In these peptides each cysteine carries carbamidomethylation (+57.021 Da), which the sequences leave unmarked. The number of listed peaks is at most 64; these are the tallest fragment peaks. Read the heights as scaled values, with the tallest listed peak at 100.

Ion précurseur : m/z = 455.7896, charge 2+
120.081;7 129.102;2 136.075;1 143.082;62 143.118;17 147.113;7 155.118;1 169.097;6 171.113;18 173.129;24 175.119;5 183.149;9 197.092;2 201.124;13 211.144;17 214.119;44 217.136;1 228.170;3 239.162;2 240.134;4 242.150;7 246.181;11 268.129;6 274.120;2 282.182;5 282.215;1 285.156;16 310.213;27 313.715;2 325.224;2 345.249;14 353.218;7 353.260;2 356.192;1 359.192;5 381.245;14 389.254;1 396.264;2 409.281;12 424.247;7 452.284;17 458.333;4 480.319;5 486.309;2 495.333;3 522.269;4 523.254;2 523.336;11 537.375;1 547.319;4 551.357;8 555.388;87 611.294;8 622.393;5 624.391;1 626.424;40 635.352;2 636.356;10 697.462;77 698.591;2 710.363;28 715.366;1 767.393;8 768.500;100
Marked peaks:
* 147.113 = y1 +K
* 246.181 = y2 +V
* 345.249 = y3 +V
* 458.333 = y4 +L
* 555.388 = y5 +P
* 626.424 = y6 +A
* 313.715 = y6²⁺
* 697.462 = y7 +A
* 768.500 = y8 +A
* 143.082 = b1 +[Carbamyl]-V
* 214.119 = b2 +A
* 285.156 = b3 +A
* 356.192 = b4 +A
* 129.102 = y1-H2O
* 228.170 = y2-H2O
* 169.097 = internal AP
* 183.149 = internal PL-CO
* 211.144 = internal PL
* 240.134 = internal AAP
* 282.182 = internal APL
* 310.213 = internal PLV
* 353.218 = internal AAPL
* 409.281 = internal PLVV
Best candidate: [Carbamyl]-VAAAPLVVK
Confidence in the match: highly likely
Chemical formula: C42H75N11O11
Precursor mass error: -0.1 ppm
Intensity explained: 68%
Cleavages seen: 8 of 8
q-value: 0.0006
Stretches of unproven order: none

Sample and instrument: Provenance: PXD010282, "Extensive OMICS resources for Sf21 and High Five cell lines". Organisms in this study: Spodoptera frugiperda and Trichoplusia ni. Experimental condition: strain: High Five; material: cells; extract: tryptic peptides, high pH reversed-phase prefractionated; method: MaxQuant Andromeda peak list, HCD FTMS. enzyme=trypsin. Note that fragments of known charge are reported as if singly charged.